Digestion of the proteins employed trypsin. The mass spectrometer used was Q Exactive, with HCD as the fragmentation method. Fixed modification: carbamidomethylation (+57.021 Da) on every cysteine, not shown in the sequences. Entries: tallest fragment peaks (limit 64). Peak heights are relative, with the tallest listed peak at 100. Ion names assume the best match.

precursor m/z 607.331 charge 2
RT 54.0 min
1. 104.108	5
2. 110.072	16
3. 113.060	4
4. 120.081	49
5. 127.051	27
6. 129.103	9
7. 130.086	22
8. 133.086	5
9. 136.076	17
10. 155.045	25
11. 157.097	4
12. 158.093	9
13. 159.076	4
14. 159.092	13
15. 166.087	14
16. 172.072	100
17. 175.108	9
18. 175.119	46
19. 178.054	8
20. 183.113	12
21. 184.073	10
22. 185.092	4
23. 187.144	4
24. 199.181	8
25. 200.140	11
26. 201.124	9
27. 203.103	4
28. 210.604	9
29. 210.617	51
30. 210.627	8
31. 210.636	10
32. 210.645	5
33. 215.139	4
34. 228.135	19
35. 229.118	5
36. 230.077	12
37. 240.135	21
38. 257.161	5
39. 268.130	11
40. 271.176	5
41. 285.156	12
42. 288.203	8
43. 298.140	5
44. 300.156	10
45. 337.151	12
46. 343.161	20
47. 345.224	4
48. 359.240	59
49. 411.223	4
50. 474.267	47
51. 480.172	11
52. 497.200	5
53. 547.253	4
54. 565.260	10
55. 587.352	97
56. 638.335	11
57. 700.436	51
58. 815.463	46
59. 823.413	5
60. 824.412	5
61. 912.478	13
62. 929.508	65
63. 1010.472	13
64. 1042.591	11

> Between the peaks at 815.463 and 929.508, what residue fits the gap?
Measured gap 114.045 versus residue mass 114.043: a match to asparagine (N).

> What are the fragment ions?
175.12 is y1 | 288.20 is y2 | 359.24 is y3 | 474.27 is y4 | 587.35 is y5 | 700.44 is y6 | 815.46 is y7 | 929.51 is y8 | 1042.59 is y9 | 172.07 is b2 | 285.16 is b3 | 158.09 is y1-NH3 | 271.18 is y2-NH3 | 912.48 is y8-NH3 | 155.05 is b2-NH3 | 268.13 is b3-NH3 | 497.20 is b5-NH3 | 257.16 is a3 | 200.14 is int. NL-CO | 201.12 is int. DI-CO | 228.14 is int. NL | 229.12 is int. DI | 230.08 is int. ND | 300.16 is int. LDA | 343.16 is int. LND

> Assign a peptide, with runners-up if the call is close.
{"GNLNDILDAIR": "99%"}

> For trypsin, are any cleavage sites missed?
None.